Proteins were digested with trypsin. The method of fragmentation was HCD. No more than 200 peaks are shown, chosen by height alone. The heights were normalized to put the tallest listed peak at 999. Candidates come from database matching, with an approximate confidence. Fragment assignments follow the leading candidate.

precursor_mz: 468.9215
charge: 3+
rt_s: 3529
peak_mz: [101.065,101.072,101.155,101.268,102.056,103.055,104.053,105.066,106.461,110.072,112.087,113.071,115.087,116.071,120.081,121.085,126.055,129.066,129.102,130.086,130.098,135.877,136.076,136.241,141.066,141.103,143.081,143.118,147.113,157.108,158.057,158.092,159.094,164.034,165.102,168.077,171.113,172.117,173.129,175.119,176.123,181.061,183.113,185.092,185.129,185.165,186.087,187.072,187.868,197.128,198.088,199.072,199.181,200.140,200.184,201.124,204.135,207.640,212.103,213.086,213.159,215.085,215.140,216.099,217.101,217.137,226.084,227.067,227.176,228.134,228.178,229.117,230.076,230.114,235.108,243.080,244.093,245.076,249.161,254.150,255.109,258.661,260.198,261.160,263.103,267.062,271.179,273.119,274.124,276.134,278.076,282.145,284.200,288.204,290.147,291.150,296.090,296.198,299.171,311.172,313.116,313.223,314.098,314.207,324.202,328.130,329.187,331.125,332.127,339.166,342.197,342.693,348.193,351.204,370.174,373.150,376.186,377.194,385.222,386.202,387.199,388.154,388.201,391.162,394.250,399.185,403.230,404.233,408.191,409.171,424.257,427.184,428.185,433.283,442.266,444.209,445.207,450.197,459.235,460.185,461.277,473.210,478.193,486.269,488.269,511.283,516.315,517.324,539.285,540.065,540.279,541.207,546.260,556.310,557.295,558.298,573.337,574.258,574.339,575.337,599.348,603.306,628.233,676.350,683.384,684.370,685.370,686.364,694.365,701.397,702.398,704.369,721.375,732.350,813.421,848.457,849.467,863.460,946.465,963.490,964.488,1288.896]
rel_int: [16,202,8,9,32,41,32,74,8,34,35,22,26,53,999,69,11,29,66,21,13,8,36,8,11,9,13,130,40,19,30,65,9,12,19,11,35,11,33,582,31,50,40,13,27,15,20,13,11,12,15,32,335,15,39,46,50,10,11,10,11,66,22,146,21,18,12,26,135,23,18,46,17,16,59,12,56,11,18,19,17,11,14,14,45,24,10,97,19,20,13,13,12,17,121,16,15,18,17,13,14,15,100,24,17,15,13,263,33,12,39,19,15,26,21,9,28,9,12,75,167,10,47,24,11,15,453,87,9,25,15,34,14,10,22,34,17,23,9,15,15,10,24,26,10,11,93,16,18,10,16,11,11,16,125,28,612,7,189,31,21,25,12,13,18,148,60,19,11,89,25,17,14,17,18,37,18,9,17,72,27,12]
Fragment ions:
101.072,imm. Q
112.087,imm. R-NH3
120.081,imm. F
121.085,imm. F+i
143.118,GI-CO internal
157.108,y1-H2O
158.092,y1-NH3
159.094,y1-NH3+i
171.113,GI internal
172.117,GI internal+i
173.129,LS-CO internal
175.119,y1
176.123,y1+i
183.113,LS-H2O internal
186.087,QG internal
198.088,SQ-H2O internal
199.181,a2
200.184,a2+i
201.124,LS internal
216.099,SQ internal
217.101,SQ internal+i
227.176,b2
228.178,b2+i
229.117,LD internal
235.108,DF-CO internal
244.093,QD internal
258.661,y4^2
263.103,DF internal
273.119,y2-NH3
274.124,y2-NH3+i
276.134,FQ internal
290.147,y2
291.150,y2+i
296.198,b3-H2O
299.171,QGI internal
313.116,SQD-H2O internal
314.207,b3
331.125,SQD internal
332.127,SQD internal+i
342.197,y6-H2O^2
351.204,y6^2
385.222,y3-H2O
386.202,y3-NH3
391.162,QDF internal
403.230,y3
404.233,y3+i
424.257,b4-H2O
442.266,b4
444.209,LSQD internal
478.193,SQDF internal
516.315,y4
517.324,y4+i
539.285,b5-H2O
556.310,y5-NH3
557.295,b5
558.298,b5+i
573.337,y5
574.339,y5+i
575.337,y5+2i
683.384,y6-H2O
684.370,y6-NH3
685.370,y6-NH3+i
701.397,y6
702.398,y6+i
704.369,b6
848.457,y7
849.467,y7+i
946.465,y8-NH3
963.490,y8
964.488,y8+i
Candidates:
#1 LLSQDFQGILDR	99%
Share of listed intensity explained: 73%
Backbone bonds with an ion: 10 of 11
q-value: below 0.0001